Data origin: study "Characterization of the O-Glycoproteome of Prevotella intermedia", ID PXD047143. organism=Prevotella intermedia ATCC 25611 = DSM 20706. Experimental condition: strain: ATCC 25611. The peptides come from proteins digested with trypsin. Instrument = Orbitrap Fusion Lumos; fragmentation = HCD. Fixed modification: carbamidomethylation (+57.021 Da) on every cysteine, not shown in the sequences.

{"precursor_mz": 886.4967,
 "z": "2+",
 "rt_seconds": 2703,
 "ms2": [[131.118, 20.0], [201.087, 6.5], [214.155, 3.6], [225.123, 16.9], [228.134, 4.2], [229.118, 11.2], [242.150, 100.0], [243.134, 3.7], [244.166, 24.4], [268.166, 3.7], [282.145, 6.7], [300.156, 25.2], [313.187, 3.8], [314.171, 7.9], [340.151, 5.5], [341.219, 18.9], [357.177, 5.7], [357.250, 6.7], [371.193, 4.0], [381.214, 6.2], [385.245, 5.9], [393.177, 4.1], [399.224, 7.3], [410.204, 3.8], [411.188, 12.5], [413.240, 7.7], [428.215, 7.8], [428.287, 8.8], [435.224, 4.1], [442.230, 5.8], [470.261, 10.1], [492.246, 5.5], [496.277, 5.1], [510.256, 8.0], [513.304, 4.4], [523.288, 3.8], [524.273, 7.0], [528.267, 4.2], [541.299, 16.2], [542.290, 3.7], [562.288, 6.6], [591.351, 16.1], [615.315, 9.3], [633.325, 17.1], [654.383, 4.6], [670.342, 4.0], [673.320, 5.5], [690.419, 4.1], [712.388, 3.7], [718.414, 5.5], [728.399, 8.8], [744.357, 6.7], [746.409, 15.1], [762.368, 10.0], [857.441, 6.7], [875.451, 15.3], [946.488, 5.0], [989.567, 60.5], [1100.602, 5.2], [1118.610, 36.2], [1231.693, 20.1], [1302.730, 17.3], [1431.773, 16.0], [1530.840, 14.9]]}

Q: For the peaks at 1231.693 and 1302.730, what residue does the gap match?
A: With a residue mass of 71.037, alanine (A) matches the gap of 71.037.

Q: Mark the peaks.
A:
ion	m/z
y2	244.17
y3	357.25
y4	428.29
y5	591.35
y6	690.42
y9	989.57
y10	1118.61
y11	1231.69
y12	1302.73
y13	1431.77
y14	1530.84
b2	242.15
b3	341.22
b4	470.26
b5	541.30
b6	654.38
y10-H2O	1100.60
b2-NH3	225.12
b5-H2O	523.29
b5-NH3	524.27
a2	214.16
a5	513.30
internal EA	201.09
internal QV	228.13
internal VE	229.12
internal IE	243.13
internal VEA-H2O	282.15
internal VEA	300.16
internal EAI	314.17
internal QVE	357.18
internal PTTV	399.22
internal VEAI	413.24
internal QVEA	428.22
internal TVYA	435.22
internal PTTVY	562.29
internal PTTVYA	633.33

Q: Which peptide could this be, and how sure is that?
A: LQVEAIEPTTVYALPK
ID confidence: confident

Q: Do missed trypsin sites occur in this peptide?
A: No site was missed.

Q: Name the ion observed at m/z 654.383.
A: The ion at m/z 654.383 is b6, corresponding to the first 6 residues (LQVEAI), charge 1+.